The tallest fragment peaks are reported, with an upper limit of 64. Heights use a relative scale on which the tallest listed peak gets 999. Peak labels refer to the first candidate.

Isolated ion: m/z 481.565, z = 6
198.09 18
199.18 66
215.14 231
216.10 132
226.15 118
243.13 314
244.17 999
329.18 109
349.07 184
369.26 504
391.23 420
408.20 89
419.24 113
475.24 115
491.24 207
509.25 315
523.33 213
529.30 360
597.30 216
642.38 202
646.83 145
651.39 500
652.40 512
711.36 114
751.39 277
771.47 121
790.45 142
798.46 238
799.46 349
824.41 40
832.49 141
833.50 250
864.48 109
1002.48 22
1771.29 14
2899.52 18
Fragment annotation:
a2 215.14
b2 243.13
y3 419.24
y7^2 475.24
y9^2 597.30
y10^2 646.83
Top candidate: LEMEMEAARHEHQVMLMRQDLMR [0.60]
Observed mass: 2883.346 Da
Another precursor seems to contribute: RIVPGQFLAVDPK, 3+, precursor 480.62. Ions: y2 244.17, b3 369.26, b5 523.33, y5 529.30, y6 642.38, b6 651.39, b7 798.46

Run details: Origin (species): Mus musculus. Protease: trypsin. Mass spectrometer Q Exactive HF-X, fragmentation HCD.